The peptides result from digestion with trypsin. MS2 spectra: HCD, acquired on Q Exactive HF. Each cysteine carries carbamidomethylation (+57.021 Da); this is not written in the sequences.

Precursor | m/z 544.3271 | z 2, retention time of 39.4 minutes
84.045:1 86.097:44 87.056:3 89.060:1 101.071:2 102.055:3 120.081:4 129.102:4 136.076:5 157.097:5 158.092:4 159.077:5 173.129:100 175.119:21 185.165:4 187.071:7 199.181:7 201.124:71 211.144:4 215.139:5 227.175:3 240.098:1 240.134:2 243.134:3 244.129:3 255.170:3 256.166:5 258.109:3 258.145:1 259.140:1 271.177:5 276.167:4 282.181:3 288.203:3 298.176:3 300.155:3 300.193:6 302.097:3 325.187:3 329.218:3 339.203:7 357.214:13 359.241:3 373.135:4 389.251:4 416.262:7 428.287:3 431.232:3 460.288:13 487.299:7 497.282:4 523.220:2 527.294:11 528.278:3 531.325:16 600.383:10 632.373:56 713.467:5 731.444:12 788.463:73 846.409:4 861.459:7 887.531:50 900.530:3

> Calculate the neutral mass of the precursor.
The neutral mass is 1086.640 Da, from (m/z − 1.00728) × 2.

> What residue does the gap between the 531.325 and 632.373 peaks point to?
The peaks are 101.048 apart, matching threonine (T) with residue mass 101.048.

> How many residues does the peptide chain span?
11 residues in total.

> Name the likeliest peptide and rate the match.
SIVGVTAAITR
Match confidence: 99%

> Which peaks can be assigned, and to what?
ion	m/z
a2	173.129
y8	788.463
b2	201.124
y6	632.373
y9	887.531
L/I immonium	86.097
y1	175.119
y5	531.325
b4	357.214
y4	460.288
y7	731.444
b4-18	339.203
b3	300.193
int(VGV)	256.166
int(VG)	157.097
int(IT)	215.139
int(VG-28)	129.102
y3	389.251
y2	276.167
y1-17	158.092
int(TAA)	244.129
a4	329.218
b3-18	282.181
int(GVT-18)	240.134
int(GVT)	258.145
y2-17	259.140

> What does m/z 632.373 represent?
m/z: 632.373 | Ion: y6 | Description: the last 6 residues (TAAITR), charge 1+